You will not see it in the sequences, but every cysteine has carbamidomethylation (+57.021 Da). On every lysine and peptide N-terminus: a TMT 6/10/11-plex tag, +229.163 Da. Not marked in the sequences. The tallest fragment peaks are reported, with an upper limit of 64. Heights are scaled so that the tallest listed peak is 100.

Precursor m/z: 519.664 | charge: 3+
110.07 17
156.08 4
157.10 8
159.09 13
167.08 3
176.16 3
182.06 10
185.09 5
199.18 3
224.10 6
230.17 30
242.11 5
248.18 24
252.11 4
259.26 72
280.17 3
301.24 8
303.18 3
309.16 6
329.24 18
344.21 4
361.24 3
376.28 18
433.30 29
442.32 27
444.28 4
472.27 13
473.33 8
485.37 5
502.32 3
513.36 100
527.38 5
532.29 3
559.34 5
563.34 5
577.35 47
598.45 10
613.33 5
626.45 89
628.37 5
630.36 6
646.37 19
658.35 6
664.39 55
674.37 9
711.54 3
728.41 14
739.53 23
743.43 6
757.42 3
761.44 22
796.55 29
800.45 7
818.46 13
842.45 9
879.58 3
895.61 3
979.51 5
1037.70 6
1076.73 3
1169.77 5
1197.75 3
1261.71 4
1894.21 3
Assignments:
376.28	y1
433.30	y2
577.35	y4
664.39	y5
761.44	y6
818.46	y7
329.24	b1
442.32	b2
513.36	b3
626.45	b4
739.53	b5
796.55	b6
502.32	y3-H2O
559.34	y4-H2O
280.17	y4-H2O^2
646.37	y5-H2O
743.43	y6-H2O
800.45	y7-H2O
301.24	a1
485.37	a3
598.45	a4
711.54	a5
157.10	internal PS-CO
167.08	internal PS-H2O
185.09	internal PS
224.10	internal GPS-H2O
242.11	internal GPS
230.17	cleaved tag
Best candidate: VIAILGPSGSGK
Match confidence: 0.99
Competing matches: none
Modified residues: only the fixed ones
Formula: C65[13C]8H127N15[15N]2O19
Calculated mass: 1555.9703 Da
Explained intensity: 67%
Organism: Bacillus subtilis
Observed mass: 1555.970 Da

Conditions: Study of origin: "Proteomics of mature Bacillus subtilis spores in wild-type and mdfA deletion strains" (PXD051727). The sample is from Bacillus subtilis PY79. Sample conditions: strain: PY79; material: mature spores; extract: high pH reversed-phase peptide fraction; fraction: 8. Enzyme used for proteolysis: trypsin. Acquisition instrument: Orbitrap Fusion.